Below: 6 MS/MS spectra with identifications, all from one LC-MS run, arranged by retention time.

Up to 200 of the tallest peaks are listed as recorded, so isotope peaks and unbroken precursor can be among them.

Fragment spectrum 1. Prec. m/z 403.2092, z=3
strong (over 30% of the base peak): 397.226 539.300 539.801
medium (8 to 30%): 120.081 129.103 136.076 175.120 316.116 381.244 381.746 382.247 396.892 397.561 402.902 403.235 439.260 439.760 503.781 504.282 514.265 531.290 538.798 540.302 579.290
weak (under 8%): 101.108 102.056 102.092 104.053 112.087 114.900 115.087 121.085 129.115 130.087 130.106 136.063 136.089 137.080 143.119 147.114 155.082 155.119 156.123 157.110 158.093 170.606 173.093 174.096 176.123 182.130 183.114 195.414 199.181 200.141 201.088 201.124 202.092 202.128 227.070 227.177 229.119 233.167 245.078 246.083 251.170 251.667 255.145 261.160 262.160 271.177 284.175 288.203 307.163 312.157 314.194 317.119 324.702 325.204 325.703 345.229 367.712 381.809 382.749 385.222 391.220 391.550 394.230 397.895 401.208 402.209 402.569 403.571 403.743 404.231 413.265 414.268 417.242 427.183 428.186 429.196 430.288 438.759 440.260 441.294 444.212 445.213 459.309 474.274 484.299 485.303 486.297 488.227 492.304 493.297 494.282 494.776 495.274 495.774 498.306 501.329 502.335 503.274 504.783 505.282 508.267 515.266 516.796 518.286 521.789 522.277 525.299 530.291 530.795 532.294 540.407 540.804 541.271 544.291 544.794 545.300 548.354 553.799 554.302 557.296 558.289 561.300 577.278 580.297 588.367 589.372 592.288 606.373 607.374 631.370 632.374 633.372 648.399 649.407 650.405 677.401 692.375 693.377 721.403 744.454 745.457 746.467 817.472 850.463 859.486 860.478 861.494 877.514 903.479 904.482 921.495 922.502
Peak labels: y1 = 175.120; y2 = 288.203; y4 = 474.274; y5 = 531.290; b3 = 385.222; b4 = 514.265; y1-H2O = 157.110; y1-NH3 = 158.093; y2-NH3 = 271.177; a1 = 129.115; E immonium = 102.056; R-NH3 immonium = 112.087; Y immonium = 136.076; Y immonium isotope = 137.080; y1 isotope = 176.123; b4 isotope = 515.266; y5 isotope = 532.294
Peptide: RLDEYGGELR [90%]
Likely co-fragmented peptide: KAEDIFAVRR (3+), giving b2 = 200.141; y3 = 430.288; b4 = 444.212; y4 = 501.329; b5 = 557.296; y5 = 648.399

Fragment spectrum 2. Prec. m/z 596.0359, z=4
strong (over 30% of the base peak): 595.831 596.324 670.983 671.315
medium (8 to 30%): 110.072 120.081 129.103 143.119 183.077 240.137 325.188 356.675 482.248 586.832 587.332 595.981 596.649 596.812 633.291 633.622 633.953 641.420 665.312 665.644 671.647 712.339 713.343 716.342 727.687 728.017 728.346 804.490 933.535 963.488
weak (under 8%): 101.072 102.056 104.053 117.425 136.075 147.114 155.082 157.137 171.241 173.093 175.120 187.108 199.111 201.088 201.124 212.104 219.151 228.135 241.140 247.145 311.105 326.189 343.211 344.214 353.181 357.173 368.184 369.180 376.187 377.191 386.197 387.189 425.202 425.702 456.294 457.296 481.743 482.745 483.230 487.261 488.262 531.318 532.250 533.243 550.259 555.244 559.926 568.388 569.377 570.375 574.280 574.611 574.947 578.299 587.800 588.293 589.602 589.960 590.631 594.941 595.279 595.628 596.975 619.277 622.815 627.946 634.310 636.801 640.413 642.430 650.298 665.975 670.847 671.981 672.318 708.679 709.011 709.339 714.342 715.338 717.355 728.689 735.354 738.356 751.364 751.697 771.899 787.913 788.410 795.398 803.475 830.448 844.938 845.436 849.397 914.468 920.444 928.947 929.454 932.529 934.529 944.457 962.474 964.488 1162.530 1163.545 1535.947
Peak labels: y1 = 175.120; y6 = 712.339; y6++ = 356.675; y7 = 849.397; y7++ = 425.202; y9++ = 555.244; y10++ = 619.277; y16+++ = 633.291; y17+++ = 670.983; y18+++ = 708.679; y19+++ = 727.687; y20+++ = 751.364; b2 = 201.088; b2-H2O = 183.077; b4-H2O = 353.181; a1 = 102.056; a2 = 173.093; Q immonium = 101.072; M immonium = 104.053; H immonium = 110.072; F immonium = 120.081; y6++ isotope = 357.173; y7++ isotope = 425.702; y16+++ isotope = 633.622; y16+++ 2nd isotope = 633.953; y17+++ isotope = 671.315; y17+++ 2nd isotope = 671.647; y17+++ 3rd isotope = 671.981; y18+++ isotope = 709.011; y6 isotope = 713.343; y6 2nd isotope = 714.342; y19+++ isotope = 728.017; y19+++ 2nd isotope = 728.346; y20+++ isotope = 751.697
Peptide: EAGIIDRAGNFQMEHPSHSER [99%]
Likely co-fragmented peptide: EKEYALLPAR (2+), giving y3 = 343.211; b3 = 387.189; y4 = 456.294; y5 = 569.377; y6 = 640.413; y8 = 932.529

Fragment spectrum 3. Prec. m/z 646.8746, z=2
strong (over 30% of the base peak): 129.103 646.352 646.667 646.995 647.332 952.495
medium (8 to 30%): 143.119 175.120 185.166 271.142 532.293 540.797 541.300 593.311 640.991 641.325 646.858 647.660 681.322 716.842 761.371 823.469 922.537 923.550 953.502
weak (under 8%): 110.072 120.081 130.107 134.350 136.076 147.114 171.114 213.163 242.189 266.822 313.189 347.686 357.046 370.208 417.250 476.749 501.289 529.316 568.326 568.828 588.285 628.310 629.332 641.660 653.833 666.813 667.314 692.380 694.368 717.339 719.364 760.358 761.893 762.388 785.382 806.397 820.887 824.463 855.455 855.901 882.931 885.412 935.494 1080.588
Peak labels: y1 = 147.114; y7 = 593.311; y8 = 692.380; y9 = 855.455; y10 = 952.495; y10++ = 476.749; y11 = 1080.588; y11++ = 540.797; b2 = 213.163; y1-H2O = 129.103; y11-NH3++ = 532.293; b10-NH3++ = 501.289; a2 = 185.166; internal VGGG = 271.142; F immonium = 120.081; Y immonium = 136.076; y1-H2O isotope = 130.107; y11++ isotope = 541.300; y10 isotope = 953.502
Peptide: VIKPYVGGGFGAK [90%]

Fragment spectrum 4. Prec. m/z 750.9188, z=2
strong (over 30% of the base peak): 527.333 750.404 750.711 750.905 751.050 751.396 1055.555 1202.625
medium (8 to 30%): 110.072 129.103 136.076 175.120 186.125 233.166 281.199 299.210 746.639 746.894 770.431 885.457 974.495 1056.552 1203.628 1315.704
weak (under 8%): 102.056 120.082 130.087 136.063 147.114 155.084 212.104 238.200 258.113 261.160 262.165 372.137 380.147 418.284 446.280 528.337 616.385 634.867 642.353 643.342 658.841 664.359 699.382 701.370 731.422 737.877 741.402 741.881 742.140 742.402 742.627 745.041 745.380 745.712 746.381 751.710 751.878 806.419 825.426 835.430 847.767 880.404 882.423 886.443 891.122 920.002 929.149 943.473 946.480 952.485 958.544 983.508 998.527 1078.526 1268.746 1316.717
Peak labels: y1 = 175.120; y5 = 527.333; y6 = 642.353; y7 = 770.431; y8 = 885.457; y9 = 998.527; y10 = 1055.555; y11 = 1202.625; y12 = 1315.704; b2 = 186.125; b3 = 299.210; b4 = 446.280; b6 = 616.385; b7 = 731.422; b9 = 974.495; b3-H2O = 281.199; a4 = 418.284; p-NH3++ = 742.402; internal LF-CO = 233.166; internal LF = 261.160; F immonium = 120.082; y5 isotope = 528.337; y10 isotope = 1056.552; y11 isotope = 1203.628; y12 isotope = 1316.717
Peptide: GKLFGLDQDPAAIR [99%]

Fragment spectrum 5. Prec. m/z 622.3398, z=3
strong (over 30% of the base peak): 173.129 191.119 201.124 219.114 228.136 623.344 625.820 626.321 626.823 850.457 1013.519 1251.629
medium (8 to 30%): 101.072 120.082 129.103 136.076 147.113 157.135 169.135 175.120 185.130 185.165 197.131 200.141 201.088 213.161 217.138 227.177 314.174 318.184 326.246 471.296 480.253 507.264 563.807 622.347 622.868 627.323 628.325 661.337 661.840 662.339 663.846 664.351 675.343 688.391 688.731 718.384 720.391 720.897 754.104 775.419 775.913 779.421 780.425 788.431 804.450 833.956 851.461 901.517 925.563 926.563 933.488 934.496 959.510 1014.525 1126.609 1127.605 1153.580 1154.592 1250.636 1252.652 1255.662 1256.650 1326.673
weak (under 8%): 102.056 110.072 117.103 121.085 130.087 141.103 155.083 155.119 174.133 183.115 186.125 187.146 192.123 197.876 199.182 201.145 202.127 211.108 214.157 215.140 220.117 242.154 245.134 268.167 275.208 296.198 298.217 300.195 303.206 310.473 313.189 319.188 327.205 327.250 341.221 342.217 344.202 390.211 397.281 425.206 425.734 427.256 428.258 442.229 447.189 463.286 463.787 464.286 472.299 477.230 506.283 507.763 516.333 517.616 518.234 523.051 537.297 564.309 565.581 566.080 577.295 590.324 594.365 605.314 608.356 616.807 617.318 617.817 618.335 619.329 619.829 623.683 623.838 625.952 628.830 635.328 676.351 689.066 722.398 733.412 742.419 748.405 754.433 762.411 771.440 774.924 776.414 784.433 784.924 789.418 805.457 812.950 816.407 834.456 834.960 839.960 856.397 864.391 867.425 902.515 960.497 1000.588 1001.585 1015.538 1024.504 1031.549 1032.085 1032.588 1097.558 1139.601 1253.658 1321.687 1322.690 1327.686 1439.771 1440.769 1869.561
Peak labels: y1 = 147.113; y2 = 275.208; y6 = 733.412; y7 = 804.450; y8 = 933.488; y10 = 1153.580; y10++ = 577.295; y11 = 1250.636; y11++ = 625.820; y12++ = 661.337; b2 = 219.114; b3 = 318.184; y1-H2O = 129.103; y1-NH3 = 130.087; y11-H2O++ = 616.807; a2 = 191.119; p+++ = 622.347; internal VIL = 326.246; internal VILA = 397.281; internal PGYE = 447.189; E immonium = 102.056; F immonium = 120.082; Y immonium = 136.076; F immonium isotope = 121.085; a2 isotope = 192.123; b2 isotope = 220.117; b3 isotope = 319.188; internal VIL isotope = 327.250; y11++ isotope = 626.321; y11++ 2nd isotope = 626.823; y11++ 3rd isotope = 627.323; y12++ isotope = 661.840; y12++ 2nd isotope = 662.339; y7 isotope = 805.457; y8 isotope = 934.496; y10 isotope = 1154.592; y11 isotope = 1251.629
Peptide: AFVILAPGYEASEELKK [90%]
Likely co-fragmented peptide: TVVQLAELYAGNHPAGVK (3+), giving b2 = 201.124; b3 = 300.195; y3 = 303.206; y5 = 471.296; y6 = 608.356; y7 = 722.398; y8 = 779.421; y9 = 850.457; y10 = 1013.519; y11 = 1126.609; y14 = 1439.771

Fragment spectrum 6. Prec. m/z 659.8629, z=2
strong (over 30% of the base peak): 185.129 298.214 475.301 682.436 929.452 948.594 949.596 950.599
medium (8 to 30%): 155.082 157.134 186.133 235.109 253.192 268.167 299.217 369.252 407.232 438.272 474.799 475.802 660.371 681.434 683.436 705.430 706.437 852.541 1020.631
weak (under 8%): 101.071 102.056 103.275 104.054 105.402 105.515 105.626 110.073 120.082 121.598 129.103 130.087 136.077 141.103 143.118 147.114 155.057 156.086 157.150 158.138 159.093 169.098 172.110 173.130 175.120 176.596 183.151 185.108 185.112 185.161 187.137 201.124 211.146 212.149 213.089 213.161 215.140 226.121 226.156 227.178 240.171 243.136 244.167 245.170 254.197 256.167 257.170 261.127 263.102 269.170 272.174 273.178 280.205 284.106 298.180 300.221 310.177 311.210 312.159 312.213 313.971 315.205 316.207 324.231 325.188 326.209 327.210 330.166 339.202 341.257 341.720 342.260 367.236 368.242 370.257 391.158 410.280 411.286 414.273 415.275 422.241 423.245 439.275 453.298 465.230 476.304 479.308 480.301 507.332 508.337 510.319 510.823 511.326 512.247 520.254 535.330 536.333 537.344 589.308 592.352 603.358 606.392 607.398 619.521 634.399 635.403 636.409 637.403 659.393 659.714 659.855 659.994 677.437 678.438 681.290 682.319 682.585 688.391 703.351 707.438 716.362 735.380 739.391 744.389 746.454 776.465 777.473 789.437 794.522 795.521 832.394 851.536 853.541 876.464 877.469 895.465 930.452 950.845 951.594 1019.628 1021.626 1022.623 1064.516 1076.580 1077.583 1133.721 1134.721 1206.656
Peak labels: y1 = 147.114; y2 = 310.177; y3 = 407.232; y5 = 603.358; y6 = 789.437; y7 = 876.464; y9 = 1076.580; b2 = 243.136; b3 = 330.166; b6 = 716.362; y1-H2O = 129.103; y1-NH3 = 130.087; b3-H2O = 312.159; a2 = 215.140; E immonium = 102.056; Y immonium = 136.077; W immonium = 159.093; y7 isotope = 877.469; y9 isotope = 1077.583
Peptide: LESLSWPVPYK [85%]
Likely co-fragmented peptide: ALLAPGLPGIVAPK (2+), giving b2 = 185.129; y2 = 244.167; b3 = 298.214; y3 = 315.205; b4 = 369.252; y4 = 414.273; b7 = 636.409; y7 = 681.434; y8 = 794.522; y9 = 851.536; y10 = 948.594; y11 = 1019.628

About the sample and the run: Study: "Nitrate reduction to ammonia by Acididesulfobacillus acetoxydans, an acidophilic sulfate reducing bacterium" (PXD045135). The sample was taken from Acididesulfobacillus acetoxydans. The proteins underwent trypsin digestion. Spectra were acquired by HCD fragmentation; the instrument was Orbitrap Exploris 480.